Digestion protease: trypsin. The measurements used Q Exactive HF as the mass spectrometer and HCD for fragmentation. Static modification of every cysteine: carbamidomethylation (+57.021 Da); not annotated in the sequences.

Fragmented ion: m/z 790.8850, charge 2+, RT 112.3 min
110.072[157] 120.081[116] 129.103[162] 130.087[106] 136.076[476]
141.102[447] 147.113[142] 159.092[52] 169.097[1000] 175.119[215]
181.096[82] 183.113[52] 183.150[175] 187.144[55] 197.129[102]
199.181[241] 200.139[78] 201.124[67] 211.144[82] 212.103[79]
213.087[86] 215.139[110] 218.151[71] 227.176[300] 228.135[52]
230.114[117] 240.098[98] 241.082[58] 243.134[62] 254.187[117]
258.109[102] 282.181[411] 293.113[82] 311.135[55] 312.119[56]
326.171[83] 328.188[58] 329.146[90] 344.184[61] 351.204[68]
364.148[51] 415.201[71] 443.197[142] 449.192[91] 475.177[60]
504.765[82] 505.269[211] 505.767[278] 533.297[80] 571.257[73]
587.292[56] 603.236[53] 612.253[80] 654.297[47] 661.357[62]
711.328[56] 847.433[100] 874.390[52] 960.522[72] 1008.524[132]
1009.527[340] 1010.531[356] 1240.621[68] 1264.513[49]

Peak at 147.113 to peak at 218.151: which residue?
Here the gap is 71.038, a match for alanine (A) with its residue mass of 71.037.

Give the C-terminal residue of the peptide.
Lysine [K].

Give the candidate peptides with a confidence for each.
QEAYELWQSDIAK
Chance of being right: 99%

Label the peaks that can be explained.
y(1)+	147.113
y(2)+	218.151
y(5)+	533.297
y(6)+	661.357
y(7)+	847.433
y(8)+	960.522
b(2)+	258.109
b(3)+	329.146
y(1)-H2O+	129.103
y(1)-NH3+	130.087
y(2)-H2O+	200.139
y(2)-NH3+	201.124
b(2)-H2O+	240.098
b(2)-NH3+	241.082
b(3)-H2O+	311.135
b(3)-NH3+	312.119
b(4)-NH3+	475.177
b(5)-H2O+	603.236
a(2)+	230.114
Imm-Y	136.076
Imm-W	159.092

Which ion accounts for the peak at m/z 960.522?
The peak at m/z 960.522 is y(8)+: the last 8 residues (LWQSDIAK), charge 1+.